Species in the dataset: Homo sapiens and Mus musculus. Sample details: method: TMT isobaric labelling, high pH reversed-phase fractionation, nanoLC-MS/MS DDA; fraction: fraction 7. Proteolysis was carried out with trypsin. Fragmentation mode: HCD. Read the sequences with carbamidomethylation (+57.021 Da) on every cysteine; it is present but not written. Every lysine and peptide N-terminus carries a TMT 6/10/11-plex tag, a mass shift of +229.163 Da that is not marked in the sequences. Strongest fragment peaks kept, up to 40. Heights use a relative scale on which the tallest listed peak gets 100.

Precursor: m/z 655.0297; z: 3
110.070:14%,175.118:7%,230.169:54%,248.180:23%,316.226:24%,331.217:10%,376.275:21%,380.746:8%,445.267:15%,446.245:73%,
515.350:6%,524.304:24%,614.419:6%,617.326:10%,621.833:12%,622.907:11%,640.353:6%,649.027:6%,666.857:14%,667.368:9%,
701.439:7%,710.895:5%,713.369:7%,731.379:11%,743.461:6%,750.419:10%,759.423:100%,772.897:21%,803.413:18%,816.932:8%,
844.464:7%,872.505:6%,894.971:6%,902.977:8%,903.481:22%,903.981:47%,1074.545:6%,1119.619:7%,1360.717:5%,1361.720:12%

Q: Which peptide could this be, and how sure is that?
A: TDPSTLTEEEVRK (0.99)

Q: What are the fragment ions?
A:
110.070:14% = unassigned,175.118:7% = unassigned,230.169:54% = cleaved tag,248.180:23% = unassigned,316.226:24% = y3++,331.217:10% = b1,376.275:21% = y1,380.746:8% = y4++,445.267:15% = y5++,446.245:73% = b2,
515.350:6% = y2-NH3,524.304:24% = unassigned,614.419:6% = y3-NH3,617.326:10% = unassigned,621.833:12% = unassigned,622.907:11% = unassigned,640.353:6% = unassigned,649.027:6% = precursor-H2O+++,666.857:14% = unassigned,667.368:9% = unassigned,
701.439:7% = unassigned,710.895:5% = y10++,713.369:7% = b5-H2O,731.379:11% = b5,743.461:6% = y4-NH3,750.419:10% = y11-H2O++,759.423:100% = y11++,772.897:21% = unassigned,803.413:18% = unassigned,816.932:8% = y12++,
844.464:7% = b6,872.505:6% = y5-NH3,894.971:6% = unassigned,902.977:8% = unassigned,903.481:22% = unassigned,903.981:47% = unassigned,1074.545:6% = b8,1119.619:7% = y7,1360.717:5% = unassigned,1361.720:12% = unassigned

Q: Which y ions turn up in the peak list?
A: y1, y3, y4, y5, y7, y10, y11 and y12.

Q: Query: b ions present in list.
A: b1, b2, b5, b6 and b8.